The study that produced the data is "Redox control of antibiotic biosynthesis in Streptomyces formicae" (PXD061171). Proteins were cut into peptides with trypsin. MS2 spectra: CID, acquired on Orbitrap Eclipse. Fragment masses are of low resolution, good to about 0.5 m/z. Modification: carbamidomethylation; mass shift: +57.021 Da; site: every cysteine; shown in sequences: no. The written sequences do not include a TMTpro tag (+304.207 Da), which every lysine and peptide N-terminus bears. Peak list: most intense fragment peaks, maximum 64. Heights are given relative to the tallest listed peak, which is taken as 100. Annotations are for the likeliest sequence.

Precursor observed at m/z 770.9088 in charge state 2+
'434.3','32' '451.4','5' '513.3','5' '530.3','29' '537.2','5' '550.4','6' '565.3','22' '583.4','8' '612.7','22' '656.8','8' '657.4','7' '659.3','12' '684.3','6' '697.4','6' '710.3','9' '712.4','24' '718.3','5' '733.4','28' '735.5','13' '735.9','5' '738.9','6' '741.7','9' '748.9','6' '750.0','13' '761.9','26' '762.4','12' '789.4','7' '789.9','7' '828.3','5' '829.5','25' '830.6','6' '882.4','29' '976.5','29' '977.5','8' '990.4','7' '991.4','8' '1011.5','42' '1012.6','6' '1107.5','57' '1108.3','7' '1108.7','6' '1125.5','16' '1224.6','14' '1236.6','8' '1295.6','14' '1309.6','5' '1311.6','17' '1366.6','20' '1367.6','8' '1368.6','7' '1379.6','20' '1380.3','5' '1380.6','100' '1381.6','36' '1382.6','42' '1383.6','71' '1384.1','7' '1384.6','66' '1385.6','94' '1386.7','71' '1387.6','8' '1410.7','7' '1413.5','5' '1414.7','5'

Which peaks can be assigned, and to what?
434.3 = b1; 513.3 = y5-17; 530.3 = y5; 537.2 = a2; 565.3 = b2; 659.3 = y6; 684.3 = a3; 712.4 = b3; 761.9 = p-18^2; 829.5 = y8; 830.6 = y8 M+1; 882.4 = b5; 976.5 = y9; 977.5 = y9 M+1; 1011.5 = b6; 1012.6 = b6 M+1; 1107.5 = y10; 1125.5 = b7; 1224.6 = b8; 1295.6 = b9; 1366.6 = b10; 1367.6 = b10 M+1

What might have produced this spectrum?
- EMFGIENVAAR, probability 99%